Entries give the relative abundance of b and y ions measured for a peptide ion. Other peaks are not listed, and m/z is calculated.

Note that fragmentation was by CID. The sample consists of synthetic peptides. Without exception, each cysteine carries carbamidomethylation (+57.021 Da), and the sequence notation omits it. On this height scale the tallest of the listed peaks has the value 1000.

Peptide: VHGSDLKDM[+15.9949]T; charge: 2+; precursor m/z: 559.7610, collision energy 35
237.13 420 b2
248.61 10 b5(2+)
267.10 20 y2
294.16 50 b3
381.19 20 b4
382.13 40 y3
413.19 20 y7(2+)
441.70 10 y8(2+)
496.22 150 b5
500.23 630 b9(2+)
510.22 750 y4
609.30 70 b6
623.31 180 y5
737.39 60 b7
738.33 50 y6
825.37 90 y7
852.42 40 b8
882.39 1000 y8

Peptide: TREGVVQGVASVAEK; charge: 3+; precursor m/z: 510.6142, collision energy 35
258.16 40 b2
276.16 30 y2
302.67 10 y6(2+)
321.68 120 b6(2+)
347.19 70 y3
352.20 80 y7(2+)
380.71 80 y8(2+)
385.71 570 b7(2+)
414.22 230 b8(2+)
444.74 420 y9(2+)
446.26 110 y4
463.76 1000 b9(2+)
494.28 180 y10(2+)
499.27 470 b10(2+)
533.29 340 y5
542.79 60 b11(2+)
543.29 240 b5
592.33 40 b12(2+)
604.33 830 y6
627.84 50 b13(2+)
636.84 20 y13(2+)
642.36 300 b6
692.36 120 b14(2+)
703.40 120 y7
760.42 630 y8
770.42 100 b7
827.44 80 b8
888.48 70 y9

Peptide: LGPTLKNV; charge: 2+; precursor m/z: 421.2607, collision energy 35
171.11 30 b2
232.13 20 y2
336.21 1000 y6(2+)
360.22 40 y3
362.72 20 b7(2+)
364.72 40 y7(2+)
369.21 10 b4
473.31 40 y4
482.30 40 b5
574.36 30 y5
610.39 40 b6
671.41 80 y6
724.44 30 b7
728.43 60 y7

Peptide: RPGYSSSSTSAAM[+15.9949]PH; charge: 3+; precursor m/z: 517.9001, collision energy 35
253.13 20 y2
315.14 20 y6(2+)
365.66 40 y7(2+)
368.17 20 b7(2+)
400.16 30 y3
409.18 20 y8(2+)
411.69 30 b8(2+)
462.21 120 b9(2+)
471.20 130 y4
496.21 50 y10(2+)
505.73 1000 b10(2+)
541.25 130 b11(2+)
542.24 90 y5
576.77 40 b12(2+)
629.27 90 y6
650.29 40 b13(2+)
698.30 30 y14(2+)
698.81 20 b14(2+)
730.32 20 y7
735.34 20 b7
822.37 20 b8
923.42 10 b9

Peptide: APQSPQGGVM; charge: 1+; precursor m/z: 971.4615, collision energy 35
297.16 30 b3
384.19 30 b4
481.24 50 b5
491.23 60 y5
588.28 990 y6
609.30 130 b6
666.32 60 b7
675.31 450 y7
723.34 150 b8
803.37 110 y8
822.41 1000 b9
900.42 150 y9

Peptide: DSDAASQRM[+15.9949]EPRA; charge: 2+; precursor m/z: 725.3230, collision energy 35
343.21 609 y3
566.78 870 y10(2+)
624.29 43 y11(2+)
667.81 1000 y12(2+)
680.80 87 b12(2+)
1107.44 522 b10

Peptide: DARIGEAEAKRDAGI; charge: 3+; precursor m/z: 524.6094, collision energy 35
321.66 49 b6(2+)
330.20 122 y6(2+)
343.17 73 b3
357.18 73 b7(2+)
365.71 1000 y7(2+)
421.70 73 b8(2+)
456.26 49 b4
457.22 49 b9(2+)
465.75 683 y9(2+)
513.28 171 b5
531.29 830 y5
558.79 73 y11(2+)
615.33 122 y12(2+)
642.32 415 b6
659.38 244 y6
692.35 317 b13(2+)
693.38 317 y13(2+)
713.36 171 b7
728.90 49 y14(2+)
730.42 195 y7
842.40 659 b8
913.44 342 b9
930.50 49 y9

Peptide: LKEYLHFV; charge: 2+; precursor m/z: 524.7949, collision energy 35
242.19 220 b2
265.15 560 y2
267.65 20 b4(2+)
371.23 150 b3
392.72 120 b6(2+)
402.21 250 y3
404.21 10 y6(2+)
466.26 730 b7(2+)
468.25 420 y7(2+)
515.30 690 y4
534.29 40 b4
647.38 110 b5
678.36 230 y5
784.44 330 b6
807.40 1000 y6
931.50 30 b7
935.50 40 y7

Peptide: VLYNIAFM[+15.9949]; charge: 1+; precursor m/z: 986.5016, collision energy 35
313.12 141 y2
376.22 28 b3
384.16 113 y3
490.27 141 b4
497.24 211 y4
603.35 605 b5
611.29 211 y5
674.39 774 b6
774.35 338 y6
821.46 1000 b7
887.43 56 y7